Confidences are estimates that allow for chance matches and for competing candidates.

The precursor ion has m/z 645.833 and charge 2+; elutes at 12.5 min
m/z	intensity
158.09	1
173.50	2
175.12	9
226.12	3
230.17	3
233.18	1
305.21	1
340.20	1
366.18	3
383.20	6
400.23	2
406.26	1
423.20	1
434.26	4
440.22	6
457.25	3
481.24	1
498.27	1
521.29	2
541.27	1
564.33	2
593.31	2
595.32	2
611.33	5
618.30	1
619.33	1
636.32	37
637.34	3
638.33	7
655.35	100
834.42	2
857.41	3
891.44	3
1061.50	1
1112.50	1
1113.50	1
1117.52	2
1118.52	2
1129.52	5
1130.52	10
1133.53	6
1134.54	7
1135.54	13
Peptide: [TMTpro]-ESDPTGPQR (confidence 99%)
Mods: a TMTpro tag on the N-terminus
Formula: C47[13C]7H88N14[15N]2O20
Calculated monoisotopic mass: 1289.6536 Da
Intensity explained: 73%
Order not fixed by the main ion series: P4-T5, P7-Q8
Explained peaks:
mz,ion
175.12,y1 +R
400.23,y3 +PQ
457.25,y4 +G
655.35,y6 +PT
857.41,y8 +SD
434.26,b1 +[TMTpro]-E
521.29,b2 +S
636.32,b3 +D
834.42,b5 +PT
891.44,b6 +G
158.09,y1-NH3
383.20,y3-NH3
440.22,y4-NH3
541.27,y5-NH3
637.34,y6-H2O
638.33,y6-NH3
618.30,b3-H2O
406.26,a1
226.12,internal PQ
481.24,internal PTGPQ
305.21,whole tag

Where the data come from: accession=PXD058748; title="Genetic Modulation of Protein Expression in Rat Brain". Derived from Rattus norvegicus. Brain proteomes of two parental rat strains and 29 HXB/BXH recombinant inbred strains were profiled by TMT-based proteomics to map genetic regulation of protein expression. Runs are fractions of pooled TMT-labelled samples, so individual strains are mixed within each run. Peptides were generated by digestion with trypsin. Precursors were fragmented using HCD; instrument: Orbitrap Fusion.